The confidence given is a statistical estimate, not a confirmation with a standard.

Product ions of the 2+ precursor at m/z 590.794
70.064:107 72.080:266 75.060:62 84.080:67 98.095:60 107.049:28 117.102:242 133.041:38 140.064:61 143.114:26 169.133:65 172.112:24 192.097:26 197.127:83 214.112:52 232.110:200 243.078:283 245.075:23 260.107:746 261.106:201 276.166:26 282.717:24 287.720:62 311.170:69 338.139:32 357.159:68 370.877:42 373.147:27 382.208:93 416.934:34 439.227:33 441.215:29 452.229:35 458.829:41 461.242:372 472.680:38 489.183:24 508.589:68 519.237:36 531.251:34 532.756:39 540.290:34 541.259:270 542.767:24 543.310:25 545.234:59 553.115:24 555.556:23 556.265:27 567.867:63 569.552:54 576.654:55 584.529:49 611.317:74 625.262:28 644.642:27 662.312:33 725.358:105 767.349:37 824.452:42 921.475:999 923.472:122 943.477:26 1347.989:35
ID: VC[+57.0215]PVNATYTR
Probability: 99%
Other possibilities: none in contention
Formula: C50H81N15O16S | Monoisotopic mass: 1179.5706 Da | Bonds covered: 7 of 9 | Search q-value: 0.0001 | Measured neutral mass: 1179.573 Da | Stretches of unproven order: A6-T7, T9-R10
Explained peaks: imm(P) 70.064, imm(V) 72.080, int. PV-CO 169.133, int. PV 197.127, a2 232.110, b2 260.107, y2 276.166, int. PVN 311.170, b3 357.159, int. PVNA 382.208, y3 439.227, y8²⁺ 461.242, y9²⁺ 541.259, y5 611.317, y6 725.358, y8 921.475

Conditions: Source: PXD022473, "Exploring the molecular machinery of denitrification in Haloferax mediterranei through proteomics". Taxon: Haloferax mediterranei ATCC 33500. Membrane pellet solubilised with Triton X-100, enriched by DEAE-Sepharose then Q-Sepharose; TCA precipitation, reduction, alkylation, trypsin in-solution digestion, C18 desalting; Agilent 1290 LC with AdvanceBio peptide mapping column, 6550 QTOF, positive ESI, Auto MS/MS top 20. Sample details: strain: R-4 (ATCC 33500); material: membrane fraction (detergent micelles); genotype: wild type; treatment: anaerobic with 50 mM nitrate (denitrifying); time: 6 days anaerobic incubation; medium: 20% salt water with 0.5% yeast extract; extract: Triton X-100 solubilised membrane proteins; method: reversed-phase peptide LC, positive ESI QTOF, Auto MS/MS. The sample was digested using trypsin. Tandem mass spectra were obtained by CID.